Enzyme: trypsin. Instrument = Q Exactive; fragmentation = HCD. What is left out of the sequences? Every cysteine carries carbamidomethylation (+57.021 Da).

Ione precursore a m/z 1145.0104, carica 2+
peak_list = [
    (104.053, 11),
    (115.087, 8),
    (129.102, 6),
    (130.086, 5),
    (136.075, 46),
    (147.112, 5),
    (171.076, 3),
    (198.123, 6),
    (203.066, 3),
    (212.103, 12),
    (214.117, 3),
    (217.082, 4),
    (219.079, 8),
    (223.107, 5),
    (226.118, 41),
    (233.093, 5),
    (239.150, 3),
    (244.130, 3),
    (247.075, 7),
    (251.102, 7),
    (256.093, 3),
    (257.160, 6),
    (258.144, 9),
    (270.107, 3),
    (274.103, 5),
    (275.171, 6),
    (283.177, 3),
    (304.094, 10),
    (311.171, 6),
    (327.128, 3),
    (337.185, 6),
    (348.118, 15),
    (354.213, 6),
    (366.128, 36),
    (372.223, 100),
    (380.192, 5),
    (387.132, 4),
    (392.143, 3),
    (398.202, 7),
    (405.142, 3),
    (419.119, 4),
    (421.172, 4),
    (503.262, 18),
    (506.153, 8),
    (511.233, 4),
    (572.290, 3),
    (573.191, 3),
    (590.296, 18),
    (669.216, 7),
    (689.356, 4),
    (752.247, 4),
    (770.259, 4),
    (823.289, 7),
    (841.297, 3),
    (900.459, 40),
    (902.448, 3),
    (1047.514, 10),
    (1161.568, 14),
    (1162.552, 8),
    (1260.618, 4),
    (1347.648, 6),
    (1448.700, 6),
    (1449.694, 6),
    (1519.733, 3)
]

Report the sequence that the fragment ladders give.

The precursor has m/z 1145.0104 and charge 2+, which gives a neutral mass of 2288.006 Da.

Take water plus a proton (19.018) as the start and read the y series from the C-terminus:
y1 147.112: +128.094 = K
y2 275.171: +128.059 = Q
y3 372.223: +97.052 = P
y4 503.262: +131.039 = M
y5 590.296: +87.034 = S
y6 689.356: +99.060 = V
y8 900.459: +211.103 = a gap, perhaps N + P
y9 1047.514: +147.055 = F
y10 1161.568: +114.054 = N
y11 1260.618: +99.050 = V
y12 1347.648: +87.030 = S
y13 1448.700: +101.052 = T
y14 1519.733: +71.033 = A
End of the y ladder to MH+: 769.28 = unidentified residues

b series, N-terminal end first, starting from the mass of a proton (1.007):
b2 251.102: +250.095 = a gap, perhaps S + Y
b3 366.128: +115.026 = D
b ion 669.216: +303.088 = unidentified residues
b ion 770.259: +101.043 = T
b ion 841.297: +71.038 = A

These singly charged ions give only part of the sequence: <250.095>D<303.088>TATSVNF<211.103>VSMPQK.

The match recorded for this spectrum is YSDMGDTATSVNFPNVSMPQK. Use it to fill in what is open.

YS accounts for the 250.095 gap (calc. 250.095).
MGD accounts for the 303.088 gap (calc. 303.089).
PN accounts for the 211.103 gap (calc. 211.096).
Whole peptide: calculated 2288.009 Da, measured 2288.006.

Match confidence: 99%
Matched peaks:
  147.112 y1
  275.171 y2
  372.223 y3
  503.262 y4
  590.296 y5
  689.356 y6
  900.459 y8
  1047.514 y9
  1161.568 y10
  1260.618 y11
  1347.648 y12
  1448.700 y13
  1519.733 y14
  251.102 b2
  366.128 b3
  669.216 b6
  770.259 b7
  841.297 b8
  129.102 y1-H2O
  130.086 y1-NH3
  257.160 y2-H2O
  258.144 y2-NH3
  354.213 y3-H2O
  572.290 y5-H2O
  233.093 b2-H2O
  348.118 b3-H2O
  752.247 b7-H2O
  823.289 b8-H2O
  223.107 a2
  198.123 int(PQ-CO)
  203.066 int(SD)
  212.103 int(PN)
  214.117 int(VN)
  217.082 int(DT)
  219.079 int(SM)
  226.118 int(PQ)
  247.075 int(DM)
  256.093 int(GDT-H2O)
  274.103 int(GDT)
  304.094 int(DMG)
  311.171 int(PNV)
  398.202 int(PNVS)
  405.142 int(MGDT)
  419.119 int(DMGD)
  104.053 immonium M
  136.075 immonium Y
  1449.694 y13 13C